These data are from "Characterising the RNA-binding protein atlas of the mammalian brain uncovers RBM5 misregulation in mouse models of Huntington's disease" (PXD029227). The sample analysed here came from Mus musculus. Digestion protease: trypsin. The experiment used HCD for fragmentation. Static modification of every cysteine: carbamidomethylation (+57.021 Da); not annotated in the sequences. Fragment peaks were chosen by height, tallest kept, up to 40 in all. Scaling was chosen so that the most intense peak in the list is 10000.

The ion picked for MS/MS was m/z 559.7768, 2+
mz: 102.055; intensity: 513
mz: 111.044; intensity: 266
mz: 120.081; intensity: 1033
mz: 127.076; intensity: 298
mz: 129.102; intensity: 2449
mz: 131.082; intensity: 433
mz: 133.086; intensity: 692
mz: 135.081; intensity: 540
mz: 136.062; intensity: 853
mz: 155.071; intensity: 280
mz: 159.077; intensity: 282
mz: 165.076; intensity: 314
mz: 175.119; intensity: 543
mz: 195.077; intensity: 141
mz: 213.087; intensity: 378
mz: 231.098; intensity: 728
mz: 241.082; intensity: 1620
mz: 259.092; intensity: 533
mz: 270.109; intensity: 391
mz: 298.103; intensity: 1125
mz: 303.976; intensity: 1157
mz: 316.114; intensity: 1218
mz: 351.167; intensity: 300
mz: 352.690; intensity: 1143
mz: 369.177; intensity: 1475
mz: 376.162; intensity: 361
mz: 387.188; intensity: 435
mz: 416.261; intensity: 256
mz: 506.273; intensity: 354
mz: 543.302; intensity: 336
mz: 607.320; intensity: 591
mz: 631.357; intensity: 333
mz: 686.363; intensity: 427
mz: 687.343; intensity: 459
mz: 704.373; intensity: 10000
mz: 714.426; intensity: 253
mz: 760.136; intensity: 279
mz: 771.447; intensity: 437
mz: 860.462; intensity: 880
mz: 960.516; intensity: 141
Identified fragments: y5 = 704.373, b2-18 = 241.082, b3 = 316.114, y5^2+ = 352.690, b3-18 = 298.103, y7 = 860.462, a2 = 231.098, y4 = 607.320, y1 = 175.119, b2 = 259.092, a1 = 102.055, y5-17 = 687.343, y5-18 = 686.363, y2-17 = 376.162, y3 = 506.273
Shortlist: {"EEGVPTLW[+31.9898]R": 0.90}
Modifications: dioxidation on W8; Elemental formula: C49H75N13O17; Matched intensity: 60%; Species: Mus musculus; Order not fixed by the main ion series: L7-W8